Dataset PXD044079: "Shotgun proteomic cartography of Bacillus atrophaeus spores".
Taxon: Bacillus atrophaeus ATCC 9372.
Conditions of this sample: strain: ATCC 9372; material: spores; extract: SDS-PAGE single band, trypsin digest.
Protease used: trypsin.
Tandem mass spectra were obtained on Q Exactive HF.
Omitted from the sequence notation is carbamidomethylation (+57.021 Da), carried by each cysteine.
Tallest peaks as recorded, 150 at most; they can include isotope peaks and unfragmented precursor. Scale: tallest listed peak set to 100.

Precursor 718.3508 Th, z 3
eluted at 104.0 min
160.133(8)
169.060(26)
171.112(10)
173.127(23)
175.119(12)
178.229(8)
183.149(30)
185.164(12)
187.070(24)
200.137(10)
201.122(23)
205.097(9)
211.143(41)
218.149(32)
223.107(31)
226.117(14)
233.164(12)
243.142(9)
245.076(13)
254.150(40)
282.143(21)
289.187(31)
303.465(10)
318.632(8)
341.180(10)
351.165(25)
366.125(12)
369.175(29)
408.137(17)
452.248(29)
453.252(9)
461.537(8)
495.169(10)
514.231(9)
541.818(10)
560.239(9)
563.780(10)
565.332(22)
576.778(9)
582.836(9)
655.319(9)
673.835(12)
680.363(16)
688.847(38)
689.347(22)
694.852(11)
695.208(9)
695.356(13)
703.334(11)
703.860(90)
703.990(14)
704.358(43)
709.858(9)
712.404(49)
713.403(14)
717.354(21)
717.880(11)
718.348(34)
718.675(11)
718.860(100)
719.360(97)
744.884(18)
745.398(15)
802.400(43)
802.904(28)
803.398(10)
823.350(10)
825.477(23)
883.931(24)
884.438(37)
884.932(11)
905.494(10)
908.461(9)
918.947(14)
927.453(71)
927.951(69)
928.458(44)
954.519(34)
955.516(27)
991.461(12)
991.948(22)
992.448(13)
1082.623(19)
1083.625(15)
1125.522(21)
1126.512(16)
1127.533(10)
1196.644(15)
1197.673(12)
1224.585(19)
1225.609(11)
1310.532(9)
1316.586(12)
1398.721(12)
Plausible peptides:
* EGISYDEYNKELFLYAAK (confidence 99%)
Chemical formula: C100H145N21O32; Calculated mass: 2152.0365 Da; Precursor error: -2.7 ppm; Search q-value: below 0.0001
Annotated peaks: 169.060 is b(2)-H2O | 171.112 is int(GI) | 187.070 is b(2) | 200.137 is y(2)-H2O | 201.122 is y(2)-NH3 | 218.149 is y(2) | 243.142 is int(NK) | 245.076 is int(DE) | 282.143 is b(3)-H2O | 289.187 is y(3) | 366.125 is int(SYD) | 369.175 is b(4)-H2O | 408.137 is int(YDE) | 452.248 is y(4) | 453.252 is y(4) iso1 | 495.169 is int(SYDE) | 541.818 is y(9)^2 | 565.332 is y(5) | 680.363 is y(11)^2 | 712.404 is y(6) | 713.403 is y(6) iso1 | 718.348 is p^3 | 744.884 is y(12)^2 | 802.400 is y(13)^2 | 802.904 is y(13)^2 iso1 | 825.477 is y(7) | 883.931 is y(14)^2 | 884.438 is y(14)^2 iso1 | 884.932 is y(14)^2 iso2 | 918.947 is y(15)-NH3^2 | 927.453 is y(15)^2 | 927.951 is y(15)^2 iso1 | 928.458 is y(15)^2 iso2 | 954.519 is y(8) | 955.516 is y(8) iso1 | 1082.623 is y(9) | 1083.625 is y(9) iso1 | 1196.644 is y(10) | 1310.532 is b(11)-H2O